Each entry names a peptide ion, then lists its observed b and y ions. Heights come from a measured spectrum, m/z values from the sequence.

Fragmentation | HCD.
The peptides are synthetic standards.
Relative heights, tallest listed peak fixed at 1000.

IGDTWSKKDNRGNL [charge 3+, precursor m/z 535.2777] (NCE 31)
1) 171.113 40 <b2>
2) 286.140 20 <b3>
3) 516.283 40 <y9(2+)>
4) 573.310 40 <y5>
5) 609.323 70 <y10(2+)>
6) 651.333 10 <b11(2+)>
7) 659.847 130 <y11(2+)>
8) 688.337 30 <y6>
9) 717.360 190 <y12(2+)>
10) 736.866 80 <b13(2+)>
11) 745.871 1000 <y13(2+)>
12) 816.432 30 <y7>
13) 1031.559 10 <y9>

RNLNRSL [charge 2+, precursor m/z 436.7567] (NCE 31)
1) 132.102 340 <y1>
2) 219.134 400 <y2>
3) 271.151 250 <b2>
4) 327.693 850 <b5(2+)>
5) 371.209 530 <b6(2+)>
6) 384.235 540 <b3>
7) 489.278 320 <y4>
8) 498.278 600 <b4>
9) 602.362 620 <y5>
10) 716.405 1000 <y6>

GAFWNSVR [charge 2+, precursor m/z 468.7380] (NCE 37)
1) 129.066 100 <b2>
2) 175.119 360 <y1>
3) 274.187 70 <y2>
4) 276.134 50 <b3>
5) 361.219 260 <y3>
6) 440.227 20 <y7(2+)>
7) 462.214 20 <b4>
8) 475.262 1000 <y4>
9) 661.342 870 <y5>
10) 808.410 170 <y6>

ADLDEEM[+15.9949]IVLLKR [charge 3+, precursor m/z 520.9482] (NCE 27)
1) 175.119 50 <y1>
2) 187.071 250 <b2>
3) 265.195 10 <y4(2+)>
4) 300.155 40 <b3>
5) 303.214 50 <y2>
6) 314.729 10 <y5(2+)>
7) 415.182 30 <b4>
8) 416.298 60 <y3>
9) 444.789 50 <y7(2+)>
10) 509.310 130 <y8(2+)>
11) 529.382 130 <y4>
12) 573.831 370 <y9(2+)>
13) 628.450 110 <y5>
14) 631.345 1000 <y10(2+)>
15) 687.887 900 <y11(2+)>
16) 741.535 50 <y6>
17) 745.400 330 <y12(2+)>
18) 820.303 10 <b7>
19) 888.570 30 <y7>
20) 1017.612 20 <y8>

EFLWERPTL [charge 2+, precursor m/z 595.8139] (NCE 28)
1) 132.102 110 <y1>
2) 277.118 360 <b2>
3) 330.202 40 <y3>
4) 390.202 50 <b3>
5) 401.216 120 <y6(2+)>
6) 457.758 100 <y7(2+)>
7) 486.303 310 <y4>
8) 615.346 740 <y5>
9) 801.425 1000 <y6>
10) 914.509 550 <y7>
11) 1059.526 40 <b8>